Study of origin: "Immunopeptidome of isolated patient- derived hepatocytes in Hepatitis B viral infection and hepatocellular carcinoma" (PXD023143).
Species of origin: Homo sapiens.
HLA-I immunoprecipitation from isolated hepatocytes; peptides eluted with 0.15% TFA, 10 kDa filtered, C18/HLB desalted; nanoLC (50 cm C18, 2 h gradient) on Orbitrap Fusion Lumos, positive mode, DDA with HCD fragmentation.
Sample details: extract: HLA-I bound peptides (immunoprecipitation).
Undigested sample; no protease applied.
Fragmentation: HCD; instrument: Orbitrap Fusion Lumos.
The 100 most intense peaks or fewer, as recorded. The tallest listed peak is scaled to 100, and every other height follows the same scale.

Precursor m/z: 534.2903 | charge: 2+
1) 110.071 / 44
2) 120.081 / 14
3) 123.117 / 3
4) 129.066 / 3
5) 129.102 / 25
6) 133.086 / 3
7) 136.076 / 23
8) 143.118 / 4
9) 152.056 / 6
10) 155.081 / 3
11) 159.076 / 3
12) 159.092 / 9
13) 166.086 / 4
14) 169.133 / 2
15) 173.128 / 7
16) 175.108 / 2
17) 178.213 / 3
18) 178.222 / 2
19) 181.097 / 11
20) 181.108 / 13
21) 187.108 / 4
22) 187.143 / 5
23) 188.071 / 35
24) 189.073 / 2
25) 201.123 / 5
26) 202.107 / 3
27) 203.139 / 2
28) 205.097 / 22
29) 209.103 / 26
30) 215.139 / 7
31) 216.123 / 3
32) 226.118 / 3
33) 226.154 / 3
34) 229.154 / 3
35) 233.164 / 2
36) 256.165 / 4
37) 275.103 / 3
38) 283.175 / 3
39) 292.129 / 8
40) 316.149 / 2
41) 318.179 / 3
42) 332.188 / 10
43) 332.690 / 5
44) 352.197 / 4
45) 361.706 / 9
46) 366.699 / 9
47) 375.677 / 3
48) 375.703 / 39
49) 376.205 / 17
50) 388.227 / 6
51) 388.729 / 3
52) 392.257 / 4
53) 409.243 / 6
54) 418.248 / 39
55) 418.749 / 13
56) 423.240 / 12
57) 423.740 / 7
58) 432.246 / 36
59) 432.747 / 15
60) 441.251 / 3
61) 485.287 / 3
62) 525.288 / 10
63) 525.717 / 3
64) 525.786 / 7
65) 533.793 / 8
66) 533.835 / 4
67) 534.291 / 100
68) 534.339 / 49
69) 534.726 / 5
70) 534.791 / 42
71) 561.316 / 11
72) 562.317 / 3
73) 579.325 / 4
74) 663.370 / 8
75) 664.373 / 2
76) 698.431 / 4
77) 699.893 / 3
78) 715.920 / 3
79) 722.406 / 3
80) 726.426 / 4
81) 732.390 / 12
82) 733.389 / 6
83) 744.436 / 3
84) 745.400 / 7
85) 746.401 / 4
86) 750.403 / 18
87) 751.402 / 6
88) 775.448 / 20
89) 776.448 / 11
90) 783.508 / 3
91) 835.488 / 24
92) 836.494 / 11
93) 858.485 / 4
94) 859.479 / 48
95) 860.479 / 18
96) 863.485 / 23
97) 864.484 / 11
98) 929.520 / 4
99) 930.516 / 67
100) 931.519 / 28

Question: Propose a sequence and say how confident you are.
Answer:
1. HAGRIQSIW	0.99

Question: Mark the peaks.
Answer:
534.291  prec(2+)
930.516  y8
859.479  y7
110.071  Imm-H
534.791  prec(2+) isotope
375.703  b7(2+)
432.246  b8(2+)
931.519  y8 isotope
209.103  b2
835.488  a8
863.485  b8
205.097  y1
750.403  b7
860.479  y7 isotope
376.205  b7(2+) isotope
432.747  b8(2+) isotope
181.108  a2
423.240  b8-H2O(2+)
732.390  b7-H2O
864.484  b8 isotope
836.494  a8 isotope
332.188  b6(2+)
525.288  prec-H2O(2+)
159.092  Imm-W
366.699  b7-H2O(2+)
663.370  b6
423.740  b8-H2O(2+) isotope
525.786  prec-H2O(2+) isotope
173.128  int SI-CO
733.389  b7-H2O isotope
751.402  b7 isotope
332.690  b6(2+) isotope
201.123  int SI
318.179  y2
722.406  a7
129.066  int AG
664.373  b6 isotope

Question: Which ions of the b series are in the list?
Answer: b2, b6, b7 and b8.

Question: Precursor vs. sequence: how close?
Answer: The m/z calculates to 534.2909, so the error is -1.1 ppm.

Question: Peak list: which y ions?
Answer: y1, y2, y7 and y8.